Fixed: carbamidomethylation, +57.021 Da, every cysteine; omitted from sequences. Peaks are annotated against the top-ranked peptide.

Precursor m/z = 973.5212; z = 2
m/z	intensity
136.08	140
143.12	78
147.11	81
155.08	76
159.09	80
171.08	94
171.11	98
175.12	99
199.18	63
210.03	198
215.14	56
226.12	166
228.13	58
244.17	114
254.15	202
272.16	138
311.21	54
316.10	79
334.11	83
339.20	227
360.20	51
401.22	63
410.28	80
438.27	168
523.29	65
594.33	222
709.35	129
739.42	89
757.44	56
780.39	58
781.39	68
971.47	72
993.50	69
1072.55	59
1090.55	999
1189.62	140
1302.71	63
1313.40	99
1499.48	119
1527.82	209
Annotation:
147.11  y1
523.29  y5
594.33  y6
709.35  y7
780.39  y8
993.50  y11
1090.55  y12
1189.62  y13
1302.71  y14
1527.82  y17
171.11  b2
272.16  b3
1072.55  y12-H2O
254.15  b3-H2O
401.22  b4-H2O
739.42  b8-H2O
143.12  a2
244.17  a3
155.08  internal PG
226.12  internal PGA
228.13  internal GVA
339.20  internal PGAL
438.27  internal PGALV
136.08  imm Y
Interpretation: AVTFPGALVPGGVADAAAAYK, probability 0.99
Molecular formula: C90H140N22O26
Calculated mass: 1945.0309 Da
Error: -1.6 ppm
Backbone bonds with an ion: 12 of 20
Organism: Homo sapiens
Stretches of unproven order: A1-V2, P5-A7, G11-V13, A17-Y20

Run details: The biological material was derived from Homo sapiens. Experimental condition: material: lung tissue; clinical group: lung adenocarcinoma tumor; method: nanoLC-MS/MS, Q Exactive Plus, data-dependent, label-free. MS/MS fragmentation: HCD.